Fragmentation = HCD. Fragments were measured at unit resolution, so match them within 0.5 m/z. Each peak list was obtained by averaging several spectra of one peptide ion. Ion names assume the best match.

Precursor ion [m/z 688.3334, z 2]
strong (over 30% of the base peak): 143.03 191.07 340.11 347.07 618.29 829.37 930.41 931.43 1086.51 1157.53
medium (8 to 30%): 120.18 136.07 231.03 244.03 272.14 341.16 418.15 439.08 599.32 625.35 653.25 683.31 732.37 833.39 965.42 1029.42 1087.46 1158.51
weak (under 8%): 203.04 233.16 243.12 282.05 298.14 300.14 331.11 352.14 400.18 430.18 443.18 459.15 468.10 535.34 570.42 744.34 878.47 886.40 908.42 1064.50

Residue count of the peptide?
Length: 13 residues.

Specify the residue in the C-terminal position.
K, that is, lysine.

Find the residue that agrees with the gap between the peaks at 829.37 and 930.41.
The separation is 101.04, consistent with threonine (T) at residue mass 101.05.

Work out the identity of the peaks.
a2 191.07; b3-H2O 272.14; b4 347.07; a5 418.15; y11-H2O^2+ 570.42; y5-H2O 599.32; y6 732.37; y7 829.37; y8 930.41; y8 isotope 931.43; y9 1029.42; y10 1086.51; y10 isotope 1087.46; y11 1157.53; y11 isotope 1158.51

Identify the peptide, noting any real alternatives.
SMAGVTPDPELMK 99%

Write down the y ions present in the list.
y6, y7, y8, y9, y10 and y11.

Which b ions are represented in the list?
b4.

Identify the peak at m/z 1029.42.
The ion y9 gives the peak at m/z 1029.42; it corresponds to the last 9 residues (VTPDPELMK), charge 1+.